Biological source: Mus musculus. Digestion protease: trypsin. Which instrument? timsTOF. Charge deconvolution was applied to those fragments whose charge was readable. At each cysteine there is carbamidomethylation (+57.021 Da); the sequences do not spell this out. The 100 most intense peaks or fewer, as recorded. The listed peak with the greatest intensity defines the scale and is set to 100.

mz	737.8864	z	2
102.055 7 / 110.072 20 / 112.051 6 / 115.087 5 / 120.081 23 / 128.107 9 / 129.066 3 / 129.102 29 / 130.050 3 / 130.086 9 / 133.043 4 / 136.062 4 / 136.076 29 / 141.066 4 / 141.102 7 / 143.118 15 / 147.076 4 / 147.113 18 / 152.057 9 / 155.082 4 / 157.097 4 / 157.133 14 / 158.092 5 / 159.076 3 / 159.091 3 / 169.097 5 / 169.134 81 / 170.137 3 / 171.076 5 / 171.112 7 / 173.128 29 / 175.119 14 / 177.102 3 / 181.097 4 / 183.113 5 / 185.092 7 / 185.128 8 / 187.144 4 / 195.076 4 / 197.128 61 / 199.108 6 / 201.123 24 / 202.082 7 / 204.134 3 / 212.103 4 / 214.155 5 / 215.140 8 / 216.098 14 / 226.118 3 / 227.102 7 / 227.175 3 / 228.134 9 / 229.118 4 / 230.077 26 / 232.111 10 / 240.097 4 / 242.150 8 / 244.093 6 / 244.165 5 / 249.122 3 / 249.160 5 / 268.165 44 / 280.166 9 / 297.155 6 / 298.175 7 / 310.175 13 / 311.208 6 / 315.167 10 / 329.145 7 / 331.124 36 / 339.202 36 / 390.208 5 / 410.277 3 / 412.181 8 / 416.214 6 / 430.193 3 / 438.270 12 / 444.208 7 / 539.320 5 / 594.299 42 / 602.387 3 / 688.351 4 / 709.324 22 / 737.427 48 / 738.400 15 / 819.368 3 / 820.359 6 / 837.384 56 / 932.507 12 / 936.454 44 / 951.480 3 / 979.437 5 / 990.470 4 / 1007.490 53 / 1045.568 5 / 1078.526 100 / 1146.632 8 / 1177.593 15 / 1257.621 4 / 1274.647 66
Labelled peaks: immonium F at 120.08, int. VA-CO at 143.12, y1-NH3 at 158.09, int. PV-CO at 169.13, int. PV-CO isotope at 170.14, int. VA at 171.11, a2 at 173.13, y1 at 175.12, int. TP-H2O at 181.10, b2-H2O at 183.11, int. PV at 197.13, int. TP at 199.11, b2 at 201.12, int. TN at 216.10, int. VQ at 228.13, int. VAA at 242.15, int. QD at 244.09, int. FT at 249.12, int. PVA at 268.17, b3-H2O at 280.17, b3 at 298.18, int. PVAA at 339.20, y3 at 390.21, int. PVAAV at 438.27, b6 at 539.32, y5 at 594.30, y13²⁺ at 688.35, y6 at 709.32, y7-H2O at 819.37, y7-NH3 at 820.36, y7 at 837.38, y8 at 936.45, y9-NH3 at 990.47, y9 at 1007.49, y10 at 1078.53, y11 at 1177.59, y12-NH3 at 1257.62, y12 at 1274.65
Peptide candidates:
  VTPVAAVQDGFTNR - high
Modified residues: none
Formula: C64H103N19O21
Monoisotopic mass: 1473.7576 Da
Precursor mass error: +0.4 ppm
Bonds covered: 11 of 13
Protein: Secretogranin-3 (Scg3, P47867)
Position in protein: 233-246
Precursor neutral mass: 1473.758 Da
Residues the ladder does not order: G10-F11, T12-N13